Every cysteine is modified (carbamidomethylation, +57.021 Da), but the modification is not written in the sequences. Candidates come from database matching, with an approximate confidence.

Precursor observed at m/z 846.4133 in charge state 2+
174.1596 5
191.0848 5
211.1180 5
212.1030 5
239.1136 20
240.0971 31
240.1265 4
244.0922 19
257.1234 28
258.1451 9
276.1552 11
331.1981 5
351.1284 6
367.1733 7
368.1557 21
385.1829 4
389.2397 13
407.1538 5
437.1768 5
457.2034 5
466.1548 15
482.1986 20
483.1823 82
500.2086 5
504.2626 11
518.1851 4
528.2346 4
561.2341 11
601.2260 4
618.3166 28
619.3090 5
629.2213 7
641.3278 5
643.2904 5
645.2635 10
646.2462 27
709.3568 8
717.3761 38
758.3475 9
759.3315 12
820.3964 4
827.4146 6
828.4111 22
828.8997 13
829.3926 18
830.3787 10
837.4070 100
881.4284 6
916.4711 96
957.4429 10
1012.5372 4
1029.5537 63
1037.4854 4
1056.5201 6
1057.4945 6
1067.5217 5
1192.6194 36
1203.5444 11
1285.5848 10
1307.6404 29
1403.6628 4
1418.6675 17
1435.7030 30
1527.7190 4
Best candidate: QQQDYLAQVNDLEK - 0.99
Modifications: none
Elemental formula: C72H114N20O27
Monoisotopic mass: 1690.8162 Da
Error: -2.5 ppm
Backbone bonds with an ion: 9 of 13
Neutral mass: 1690.812 Da
Order not fixed by the main ion series: A7-Q8, V9-N10, E13-K14
Fragment ions:
* 276.1552 = y2
* 389.2397 = y3
* 504.2626 = y4
* 717.3761 = y6
* 916.4711 = y8
* 1029.5537 = y9
* 1192.6194 = y10
* 1307.6404 = y11
* 1435.7030 = y12
* 257.1234 = b2
* 385.1829 = b3
* 500.2086 = b4
* 258.1451 = y2-H2O
* 828.4111 = y7-NH3
* 1012.5372 = y9-NH3
* 1418.6675 = y12-NH3
* 709.3568 = y12-H2O++
* 239.1136 = b2-H2O
* 240.0971 = b2-NH3
* 367.1733 = b3-H2O
* 368.1557 = b3-NH3
* 482.1986 = b4-H2O
* 483.1823 = b4-NH3
* 645.2635 = b5-H2O
* 646.2462 = b5-NH3
* 758.3475 = b6-H2O
* 759.3315 = b6-NH3
* 957.4429 = b8-H2O
* 1057.4945 = b9-NH3
* 1285.5848 = b11-H2O
* 1527.7190 = b13-H2O
* 837.4070 = precursor-H2O++
* 244.0922 = int QD
* 407.1538 = int QDY
* 457.2034 = int QVND

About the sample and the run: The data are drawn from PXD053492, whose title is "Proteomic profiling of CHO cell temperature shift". Taxonomy: Cricetulus griseus. Proteolysis: trypsin. Instrument and fragmentation method: Orbitrap Eclipse, HCD.